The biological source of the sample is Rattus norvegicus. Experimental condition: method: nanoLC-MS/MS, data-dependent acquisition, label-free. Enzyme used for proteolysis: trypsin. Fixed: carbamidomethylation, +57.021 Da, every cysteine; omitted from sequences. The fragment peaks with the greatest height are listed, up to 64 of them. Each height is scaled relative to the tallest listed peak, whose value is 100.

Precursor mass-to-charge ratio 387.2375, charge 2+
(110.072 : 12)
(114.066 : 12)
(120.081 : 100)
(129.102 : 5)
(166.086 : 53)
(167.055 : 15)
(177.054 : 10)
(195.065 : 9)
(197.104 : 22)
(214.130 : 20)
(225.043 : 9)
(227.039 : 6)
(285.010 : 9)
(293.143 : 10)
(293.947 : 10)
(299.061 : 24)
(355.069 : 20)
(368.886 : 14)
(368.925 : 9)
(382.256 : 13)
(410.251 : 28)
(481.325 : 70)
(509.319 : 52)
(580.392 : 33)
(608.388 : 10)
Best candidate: GRPVVVF, 95%
PTMs: none; Formula: C37H60N10O8; Calculated monoisotopic mass: 772.4596 Da; Precursor error: +1.1 ppm; Matched intensity: 70%; Neutral mass: 772.460 Da
Ions assigned:
Imm-F	120.081
y1	166.086
b2-NH3	197.104
b2	214.130
a4	382.256
b4	410.251
a5	481.325
b5	509.319
a6	580.392
b6	608.388